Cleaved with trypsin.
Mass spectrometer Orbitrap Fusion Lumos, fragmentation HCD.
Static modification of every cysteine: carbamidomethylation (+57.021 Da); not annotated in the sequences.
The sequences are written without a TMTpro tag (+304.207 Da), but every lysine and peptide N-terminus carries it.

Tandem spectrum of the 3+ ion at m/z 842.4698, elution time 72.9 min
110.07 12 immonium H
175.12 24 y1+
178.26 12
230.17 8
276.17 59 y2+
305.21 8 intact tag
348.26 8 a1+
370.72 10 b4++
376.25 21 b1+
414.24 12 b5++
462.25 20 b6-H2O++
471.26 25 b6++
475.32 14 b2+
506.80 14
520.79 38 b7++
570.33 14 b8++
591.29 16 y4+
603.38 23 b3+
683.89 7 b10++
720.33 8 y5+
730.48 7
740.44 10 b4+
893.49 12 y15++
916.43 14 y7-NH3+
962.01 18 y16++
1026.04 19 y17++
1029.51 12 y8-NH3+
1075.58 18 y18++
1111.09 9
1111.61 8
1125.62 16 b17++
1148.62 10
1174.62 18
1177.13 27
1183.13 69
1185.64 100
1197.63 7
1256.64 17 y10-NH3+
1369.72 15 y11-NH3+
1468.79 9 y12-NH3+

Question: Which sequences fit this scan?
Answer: AVQHSNVVINLIGREWETR
Reliability: confident, 99%
Runners-up: none close

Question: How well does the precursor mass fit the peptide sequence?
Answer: The theoretical value, m/z 842.4684, yields a relative error of +1.6 ppm.

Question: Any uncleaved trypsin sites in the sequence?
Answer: It contains 1, located after R14.

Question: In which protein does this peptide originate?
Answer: NADH dehydrogenase [ubiquinone] 1 alpha subcomplex subunit 9, mitochondrial (Ndufa9, Q9DC69), residues 119 to 137.

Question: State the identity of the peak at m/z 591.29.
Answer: That's y4+ at m/z 591.29, in other words the last 4 residues (WETR), charge 1+.